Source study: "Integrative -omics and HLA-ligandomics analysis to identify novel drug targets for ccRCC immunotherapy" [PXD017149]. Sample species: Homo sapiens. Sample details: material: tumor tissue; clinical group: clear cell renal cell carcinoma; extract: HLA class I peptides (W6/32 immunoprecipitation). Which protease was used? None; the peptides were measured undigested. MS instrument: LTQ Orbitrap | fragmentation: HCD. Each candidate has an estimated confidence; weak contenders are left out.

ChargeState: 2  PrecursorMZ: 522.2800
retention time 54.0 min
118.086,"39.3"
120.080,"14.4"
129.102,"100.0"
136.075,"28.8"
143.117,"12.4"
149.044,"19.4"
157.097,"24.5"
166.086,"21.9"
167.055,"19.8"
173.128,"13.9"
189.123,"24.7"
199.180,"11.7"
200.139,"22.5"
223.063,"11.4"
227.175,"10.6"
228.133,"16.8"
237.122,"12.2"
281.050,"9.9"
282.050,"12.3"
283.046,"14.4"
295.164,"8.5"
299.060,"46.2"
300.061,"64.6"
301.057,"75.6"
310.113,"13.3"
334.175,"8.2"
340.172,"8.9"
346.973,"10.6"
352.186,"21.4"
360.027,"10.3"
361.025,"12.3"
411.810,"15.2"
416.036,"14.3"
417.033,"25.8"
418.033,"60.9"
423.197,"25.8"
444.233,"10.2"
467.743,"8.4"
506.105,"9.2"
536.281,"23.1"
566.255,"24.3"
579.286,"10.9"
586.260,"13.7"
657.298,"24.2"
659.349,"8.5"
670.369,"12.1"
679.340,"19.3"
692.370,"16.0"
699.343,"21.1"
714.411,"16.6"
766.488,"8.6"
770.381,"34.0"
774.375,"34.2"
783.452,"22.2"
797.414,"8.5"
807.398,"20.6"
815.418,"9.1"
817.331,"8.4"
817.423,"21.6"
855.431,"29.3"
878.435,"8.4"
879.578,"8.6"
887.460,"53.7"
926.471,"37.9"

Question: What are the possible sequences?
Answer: GVIDGHIYAV, 0.99

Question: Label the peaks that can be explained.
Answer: 129.102 a2; 887.460 y8; 118.086 y1; 926.471 b9; 774.375 y7; 855.431 b8; 136.075 Y immonium; 423.197 int(IDGH); 189.123 y2; 157.097 b2; 352.186 y3; 692.370 b7; 310.113 int(DGH); 579.286 b6; 444.233 y8++; 659.349 y6; 334.175 y3-H2O

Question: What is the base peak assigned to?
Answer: Identity of m/z 129.102: a2 - the first 2 residues (GV), charge 1+, minus CO.

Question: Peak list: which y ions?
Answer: y1, y2, y3, y6, y7 and y8.